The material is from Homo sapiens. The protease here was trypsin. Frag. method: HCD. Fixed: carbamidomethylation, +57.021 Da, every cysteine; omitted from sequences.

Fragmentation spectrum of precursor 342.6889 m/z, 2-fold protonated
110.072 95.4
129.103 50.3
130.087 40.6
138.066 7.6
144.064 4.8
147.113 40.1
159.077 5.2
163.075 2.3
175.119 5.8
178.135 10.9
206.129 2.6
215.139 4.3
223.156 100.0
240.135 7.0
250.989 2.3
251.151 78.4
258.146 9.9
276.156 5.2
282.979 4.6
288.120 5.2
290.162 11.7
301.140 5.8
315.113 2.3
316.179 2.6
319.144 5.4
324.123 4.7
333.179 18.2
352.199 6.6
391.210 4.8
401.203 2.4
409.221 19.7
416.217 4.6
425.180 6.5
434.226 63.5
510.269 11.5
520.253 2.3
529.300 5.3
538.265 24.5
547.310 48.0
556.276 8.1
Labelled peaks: 110.07 is immonium H | 129.10 is y1-H2O | 130.09 is y1-NH3 | 147.11 is y1 | 159.08 is int(TG) | 215.14 is int(IT) | 223.16 is a2 | 251.15 is b2 | 258.15 is y2-H2O | 276.16 is y2 | 288.12 is int(TGE) | 333.18 is y3 | 352.20 is b3 | 391.21 is b4-H2O | 401.20 is int(ITGE) | 409.22 is b4 | 416.22 is y4-H2O | 434.23 is y4 | 510.27 is a5 | 520.25 is b5-H2O | 529.30 is y5-H2O | 538.27 is b5 | 547.31 is y5
Leading candidate: HITGEK (prob. 99%)
Modified residues: none
Chemical formula: C29H49N9O10
Calculated monoisotopic mass: 683.3602 Da
Cleavages seen: 5 of 5
Measured neutral mass: 683.363 Da
Residues the ladder does not order: none